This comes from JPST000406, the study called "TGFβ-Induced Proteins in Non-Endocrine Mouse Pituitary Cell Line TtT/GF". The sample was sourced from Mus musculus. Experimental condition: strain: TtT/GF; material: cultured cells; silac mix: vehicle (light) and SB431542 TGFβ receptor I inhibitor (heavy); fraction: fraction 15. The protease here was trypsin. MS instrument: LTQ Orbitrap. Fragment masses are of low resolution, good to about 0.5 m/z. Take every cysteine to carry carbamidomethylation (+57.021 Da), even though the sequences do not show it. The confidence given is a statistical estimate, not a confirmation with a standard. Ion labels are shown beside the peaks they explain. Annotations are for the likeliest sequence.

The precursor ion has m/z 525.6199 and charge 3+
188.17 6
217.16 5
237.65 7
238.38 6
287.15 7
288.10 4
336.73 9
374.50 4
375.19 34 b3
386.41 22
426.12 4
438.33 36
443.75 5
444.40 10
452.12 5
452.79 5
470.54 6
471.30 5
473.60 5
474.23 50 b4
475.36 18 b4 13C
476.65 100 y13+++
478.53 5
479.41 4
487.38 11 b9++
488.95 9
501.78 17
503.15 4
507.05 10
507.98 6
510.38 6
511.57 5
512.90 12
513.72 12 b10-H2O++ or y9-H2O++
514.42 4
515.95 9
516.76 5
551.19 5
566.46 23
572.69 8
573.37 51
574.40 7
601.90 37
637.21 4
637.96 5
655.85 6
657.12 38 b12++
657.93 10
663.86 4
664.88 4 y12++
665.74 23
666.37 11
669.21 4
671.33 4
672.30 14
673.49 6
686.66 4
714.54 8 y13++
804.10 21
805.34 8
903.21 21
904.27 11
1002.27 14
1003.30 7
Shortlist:
- M(ox)VQVGVPVM(ox)AIRDK (confidence 55%)
- M(ox)VQVVGPVM(ox)AIRDK (confidence 30%)
These differ by one swap of neighbours.
Observed mass: 1573.838 Da